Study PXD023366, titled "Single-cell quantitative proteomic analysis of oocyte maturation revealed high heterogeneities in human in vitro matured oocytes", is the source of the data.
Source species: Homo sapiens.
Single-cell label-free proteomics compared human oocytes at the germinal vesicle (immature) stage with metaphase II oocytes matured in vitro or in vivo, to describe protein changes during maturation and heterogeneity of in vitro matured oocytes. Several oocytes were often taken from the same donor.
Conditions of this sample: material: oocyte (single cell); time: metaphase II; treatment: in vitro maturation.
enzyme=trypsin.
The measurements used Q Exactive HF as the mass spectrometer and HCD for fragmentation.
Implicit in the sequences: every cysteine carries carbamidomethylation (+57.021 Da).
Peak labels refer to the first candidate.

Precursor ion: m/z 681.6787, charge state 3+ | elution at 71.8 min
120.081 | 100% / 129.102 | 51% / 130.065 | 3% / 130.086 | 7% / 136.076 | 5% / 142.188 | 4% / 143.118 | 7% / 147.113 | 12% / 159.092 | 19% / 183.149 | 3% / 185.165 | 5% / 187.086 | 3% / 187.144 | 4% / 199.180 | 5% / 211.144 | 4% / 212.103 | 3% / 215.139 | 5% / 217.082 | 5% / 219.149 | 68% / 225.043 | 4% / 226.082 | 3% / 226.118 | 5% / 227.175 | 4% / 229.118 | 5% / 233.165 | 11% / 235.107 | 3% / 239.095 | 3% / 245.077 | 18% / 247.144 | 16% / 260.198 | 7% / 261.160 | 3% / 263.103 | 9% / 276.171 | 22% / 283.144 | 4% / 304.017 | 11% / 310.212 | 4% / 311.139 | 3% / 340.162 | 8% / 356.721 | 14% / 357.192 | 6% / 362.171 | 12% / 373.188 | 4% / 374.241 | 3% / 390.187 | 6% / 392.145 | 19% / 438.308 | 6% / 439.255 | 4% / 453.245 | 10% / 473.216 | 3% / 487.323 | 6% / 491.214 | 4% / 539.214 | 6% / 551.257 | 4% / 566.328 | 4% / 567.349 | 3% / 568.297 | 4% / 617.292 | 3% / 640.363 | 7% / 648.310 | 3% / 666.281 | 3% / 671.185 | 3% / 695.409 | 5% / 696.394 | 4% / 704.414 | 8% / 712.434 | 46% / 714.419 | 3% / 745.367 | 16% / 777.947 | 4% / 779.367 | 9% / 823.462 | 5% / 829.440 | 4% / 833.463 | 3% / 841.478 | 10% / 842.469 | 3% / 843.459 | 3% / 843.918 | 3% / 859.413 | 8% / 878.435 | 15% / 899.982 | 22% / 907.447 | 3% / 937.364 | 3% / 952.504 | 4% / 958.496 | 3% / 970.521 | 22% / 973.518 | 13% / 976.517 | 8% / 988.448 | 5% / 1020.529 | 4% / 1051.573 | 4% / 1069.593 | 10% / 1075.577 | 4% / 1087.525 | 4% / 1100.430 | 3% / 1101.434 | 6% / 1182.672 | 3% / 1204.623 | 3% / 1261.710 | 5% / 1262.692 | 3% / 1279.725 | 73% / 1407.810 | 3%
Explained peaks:
- 147.113: y1 +K
- 260.198: y2 +L
- 374.241: y3 +N
- 648.310: y5 +NC
- 745.367: y6 +P
- 373.188: y6^2
- 859.413: y7 +N
- 988.448: y8 +E
- 843.918: y14^2
- 357.192: b3 +GLW
- 129.102: y1-H2O
- 130.086: y1-NH3
- 143.118: a2
- 159.092: Imm-W
Candidate peptides:
1. GLWILCQALENPNCNLK 90%
Calculated mass: 2042.0078 Da
Share of listed intensity explained: 16%
Cleavages seen: 8 of 16
Species: Homo sapiens
Neutral mass: 2042.014 Da
Probable second peptide in the scan: VFDEFKPLVEEPQNLIK, 3+, precursor 682.37. Ions: b2 247.144, b3 362.171, y4 487.323, b4 491.214, y6 712.434, y7 841.478, y8 970.521, b8 976.517, y9 1069.593, b9 1075.577, y10 1182.672, b10 1204.623, y11 1279.725